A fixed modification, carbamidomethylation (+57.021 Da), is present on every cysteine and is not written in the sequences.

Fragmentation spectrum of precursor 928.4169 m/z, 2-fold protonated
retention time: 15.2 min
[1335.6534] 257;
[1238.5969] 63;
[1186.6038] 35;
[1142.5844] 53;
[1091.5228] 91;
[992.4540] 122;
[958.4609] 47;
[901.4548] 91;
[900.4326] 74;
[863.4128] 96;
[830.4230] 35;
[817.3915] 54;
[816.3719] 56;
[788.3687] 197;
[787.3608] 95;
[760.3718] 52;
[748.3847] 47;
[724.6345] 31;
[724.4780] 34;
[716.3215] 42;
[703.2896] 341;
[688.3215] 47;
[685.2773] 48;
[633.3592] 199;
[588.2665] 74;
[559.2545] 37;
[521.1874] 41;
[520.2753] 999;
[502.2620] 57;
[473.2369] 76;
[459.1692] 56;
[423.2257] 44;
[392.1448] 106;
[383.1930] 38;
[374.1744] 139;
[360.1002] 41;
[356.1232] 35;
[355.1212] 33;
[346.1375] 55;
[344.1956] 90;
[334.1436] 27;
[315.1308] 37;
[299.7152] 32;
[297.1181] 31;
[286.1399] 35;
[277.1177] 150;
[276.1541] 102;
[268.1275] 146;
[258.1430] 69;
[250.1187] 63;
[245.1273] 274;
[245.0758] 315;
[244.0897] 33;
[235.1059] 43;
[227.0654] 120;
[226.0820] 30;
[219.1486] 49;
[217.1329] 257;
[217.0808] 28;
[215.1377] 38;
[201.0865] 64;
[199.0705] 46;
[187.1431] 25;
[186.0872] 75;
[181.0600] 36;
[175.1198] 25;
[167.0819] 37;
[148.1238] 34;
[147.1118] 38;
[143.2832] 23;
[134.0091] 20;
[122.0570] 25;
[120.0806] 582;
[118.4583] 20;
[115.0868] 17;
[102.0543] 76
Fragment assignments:
* 520.2753 = y(4)
* 120.0806 = Imm-F
* 703.2896 = internal PFVEDD
* 245.0758 = b(2)
* 245.1273 = internal PF
* 217.1329 = internal PF-CO
* 1335.6534 = y(11)
* 633.3592 = y(5)
* 277.1177 = internal FE
* 992.4540 = y(8)
* 227.0654 = b(2)-H2O
* 392.1448 = b(3)
* 276.1541 = y(2)
* 863.4128 = y(7)
* 1091.5228 = y(9)
* 344.1956 = internal PFV
* 102.0543 = a(1)
* 473.2369 = internal EPFV
* 588.2665 = internal PFVED
* 258.1430 = y(2)-H2O
* 1238.5969 = y(10)
* 502.2620 = y(4)-H2O
* 459.1692 = internal VEDD
* 748.3847 = y(6)
* 423.2257 = y(3)
* 360.1002 = internal EDD
* 521.1874 = b(4)
* 147.1118 = y(1)
* 217.0808 = a(2)
Likeliest peptide: EDFEPFVEDDIPFEK
Confidence in the match: firm, 99%
Molecular formula: C86H118N16O30
Error: -0.4 ppm
Cleavages seen: 13 of 14

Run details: Protease: trypsin. For these measurements the instrument was Orbitrap Fusion Lumos.